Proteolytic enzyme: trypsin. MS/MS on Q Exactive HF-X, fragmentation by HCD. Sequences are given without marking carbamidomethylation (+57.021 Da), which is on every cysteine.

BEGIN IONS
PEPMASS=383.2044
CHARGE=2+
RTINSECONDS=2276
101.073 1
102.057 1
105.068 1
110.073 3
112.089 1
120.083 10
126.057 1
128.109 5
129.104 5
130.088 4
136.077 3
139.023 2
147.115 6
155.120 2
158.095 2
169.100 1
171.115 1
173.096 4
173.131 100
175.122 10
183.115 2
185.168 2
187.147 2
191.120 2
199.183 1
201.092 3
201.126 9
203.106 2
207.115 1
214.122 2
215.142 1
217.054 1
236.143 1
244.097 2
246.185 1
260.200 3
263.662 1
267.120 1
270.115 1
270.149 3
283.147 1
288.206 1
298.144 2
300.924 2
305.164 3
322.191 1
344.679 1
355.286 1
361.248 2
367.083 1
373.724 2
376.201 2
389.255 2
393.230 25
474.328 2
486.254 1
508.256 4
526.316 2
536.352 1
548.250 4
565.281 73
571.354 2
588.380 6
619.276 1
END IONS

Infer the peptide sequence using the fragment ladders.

Taking the precursor at m/z 383.2044 with its charge of 2+, we get a neutral mass of 764.394 Da.

y series (read from the C-terminus; start 19.018, water plus a proton):
y1 175.122: +156.104 = R
y2 322.191: +147.069 = F
y3 393.230: +71.039 = A
y4 508.256: +115.026 = D
y5 565.281: +57.025 = G
The whole peptide (MH+) lies 200.12 above the last y ion, matching a gap consistent with L/I + S, or T + V

Partial sequence: [200.12]GDAFR.

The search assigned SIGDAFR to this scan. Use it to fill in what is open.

SI accounts for the 200.12 gap (calc. 200.116).
Calculated mass 764.382 Da; observed 764.394 Da.

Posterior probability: 99%
Peaks accounted for:
  173.131 a2
  565.281 y5
  393.230 y3
  175.122 y1
  120.083 Imm-F
  201.126 b2
  508.256 y4
  548.250 y5-NH3
  305.164 y2-NH3
  244.097 GDA internal
  158.095 y1-NH3
  376.201 y3-NH3
  183.115 b2-H2O
  112.089 Imm-R-NH3
  171.115 IG internal
  283.147 y5++
  322.191 y2